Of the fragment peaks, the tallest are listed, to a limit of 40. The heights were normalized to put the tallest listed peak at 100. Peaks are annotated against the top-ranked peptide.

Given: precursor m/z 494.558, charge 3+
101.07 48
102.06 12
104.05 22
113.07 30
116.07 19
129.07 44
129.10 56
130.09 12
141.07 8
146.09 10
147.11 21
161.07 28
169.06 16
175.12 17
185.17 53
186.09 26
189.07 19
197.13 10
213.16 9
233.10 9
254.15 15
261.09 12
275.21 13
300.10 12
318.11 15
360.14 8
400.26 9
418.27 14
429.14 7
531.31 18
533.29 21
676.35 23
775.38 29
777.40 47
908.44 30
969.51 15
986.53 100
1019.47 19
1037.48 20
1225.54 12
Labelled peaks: y1+ +K = 147.11, y2+ +K = 275.21, y3+ +E(+14.02) = 418.27, y4+ +D = 533.29, y5+ +E(+14.02) = 676.35, y6+ +T = 777.40, y7+ +M = 908.44, y8+ +E = 1037.48, y10+ +GM = 1225.54, b2+ +AG = 129.07, y1-H2O+ = 129.10, y1-NH3+ = 130.09, y3-H2O+ = 400.26, y8-H2O+ = 1019.47, a2+ = 101.07, internal-GME-H2O = 300.10, internal-GME = 318.11, internal-TE(+14.02)D = 360.14, imm E = 102.06, imm M = 104.05
Proposed sequence: AGQGMEMTE(+14.02)DE(+14.02)KK
Certainty: 0.90
Other contenders: none
Bonds covered: 10 of 12 | Taxon: Bacillus subtilis | Measured neutral mass: 1480.652 Da

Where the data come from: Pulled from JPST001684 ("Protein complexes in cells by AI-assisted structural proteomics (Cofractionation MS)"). Sample source (organism): Bacillus subtilis subsp. subtilis str. 168. Sample details: strain: 168. Cleavage enzyme: trypsin. Run on Q Exactive.